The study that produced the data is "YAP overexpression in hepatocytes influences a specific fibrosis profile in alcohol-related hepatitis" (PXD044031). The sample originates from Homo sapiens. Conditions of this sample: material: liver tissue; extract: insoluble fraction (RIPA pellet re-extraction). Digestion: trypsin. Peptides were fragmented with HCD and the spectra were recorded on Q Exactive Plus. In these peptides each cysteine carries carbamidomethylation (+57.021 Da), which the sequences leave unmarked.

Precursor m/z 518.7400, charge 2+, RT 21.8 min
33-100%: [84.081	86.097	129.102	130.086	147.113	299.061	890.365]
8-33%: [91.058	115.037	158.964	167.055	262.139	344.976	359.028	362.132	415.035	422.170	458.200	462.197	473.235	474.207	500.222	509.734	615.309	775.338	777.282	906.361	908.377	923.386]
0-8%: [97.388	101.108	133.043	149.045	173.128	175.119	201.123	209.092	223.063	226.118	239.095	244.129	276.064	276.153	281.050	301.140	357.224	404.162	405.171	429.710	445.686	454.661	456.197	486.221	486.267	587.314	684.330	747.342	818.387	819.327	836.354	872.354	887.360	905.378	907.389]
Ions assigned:
84.081,imm K-NH3
86.097,imm L/I
101.108,imm K
129.102,y1-H2O
130.086,y1-NH3
133.043,imm C(cam)
147.113,y1
173.128,a2
201.123,b2
244.129,y2-H2O
262.139,y2
276.064,internal-CD
357.224,b3
404.162,y3-H2O
422.170,y3
445.686,b7 2+
462.197,y7 2+
486.267,b4
509.734,precursor-H2O 2+
587.314,a5
615.309,b5
747.342,a6
775.338,b6
819.327,y6-NH3
836.354,y6
872.354,b7-H2O
890.365,b7
905.378,y7-H2O
906.361,y7-NH3
923.386,y7
Call: ISREECDK
Confidence: high
Could also be: none close
Modified residues: only the fixed ones; Molecular formula: C40H69N13O17S; Intensity explained: 64%; Bonds covered: 7 of 7; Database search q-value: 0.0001; From protein: 3-ketoacyl-CoA thiolase, mitochondrial (ACAA2, P42765); Protein's organism: Homo sapiens; Observed mass: 1035.465 Da; Order taken from the database: none